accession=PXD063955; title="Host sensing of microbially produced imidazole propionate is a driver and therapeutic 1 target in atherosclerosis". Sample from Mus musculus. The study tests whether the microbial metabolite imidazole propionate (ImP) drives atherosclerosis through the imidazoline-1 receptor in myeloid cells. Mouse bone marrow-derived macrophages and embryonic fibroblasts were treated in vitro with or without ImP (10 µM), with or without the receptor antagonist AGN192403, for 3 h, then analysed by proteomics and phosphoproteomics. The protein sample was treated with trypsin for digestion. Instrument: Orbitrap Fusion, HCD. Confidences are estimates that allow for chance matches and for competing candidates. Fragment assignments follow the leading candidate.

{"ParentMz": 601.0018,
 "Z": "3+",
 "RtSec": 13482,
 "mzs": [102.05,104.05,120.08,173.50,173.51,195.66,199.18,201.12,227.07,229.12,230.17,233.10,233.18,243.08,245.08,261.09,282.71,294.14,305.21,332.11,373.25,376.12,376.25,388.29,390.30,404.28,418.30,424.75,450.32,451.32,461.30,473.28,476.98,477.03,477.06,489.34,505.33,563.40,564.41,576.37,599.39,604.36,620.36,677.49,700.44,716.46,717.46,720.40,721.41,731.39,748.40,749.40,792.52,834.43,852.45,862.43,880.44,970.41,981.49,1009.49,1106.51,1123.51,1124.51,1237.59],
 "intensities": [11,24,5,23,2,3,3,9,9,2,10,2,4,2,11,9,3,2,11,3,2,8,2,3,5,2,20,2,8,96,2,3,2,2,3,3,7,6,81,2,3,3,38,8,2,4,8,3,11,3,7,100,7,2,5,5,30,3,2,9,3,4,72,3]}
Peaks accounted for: 102.05 (E immonium) | 104.05 (M immonium) | 201.12 (internal DI-28) | 227.07 (internal DE-18) | 229.12 (internal DI) | 233.10 (internal EM-28) | 243.08 (internal EM-18) | 245.08 (internal DE) | 261.09 (internal EM) | 282.71 (y2^2+) | 305.21 (cleaved tag) | 332.11 (internal SDE) | 376.12 (internal DEM) | 390.30 (a1) | 418.30 (b1) | 451.32 (y1) | 505.33 (b2) | 564.41 (y2) | 620.36 (b3) | 677.49 (y3) | 721.41 (a4) | 731.39 (b4-18) | 749.40 (b4) | 792.52 (y4) | 852.45 (a5) | 862.43 (b5-18) | 880.44 (b5) | 981.49 (a6) | 1009.49 (b6) | 1106.51 (b7-18) | 1124.51 (b7) | 1237.59 (b8)
Candidate peptides:
1. [TMTpro]-ISDEMEDIIK[TMTpro], probability 99%
Modifications: a TMTpro tag on the N-terminus and a TMTpro tag on K10 | Molecular formula: C66[13C]14H135N13[15N]4O26S | Precursor mass error: -0.0 ppm | Intensity explained: 82% | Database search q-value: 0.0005 | Residues whose order the peaks leave open: none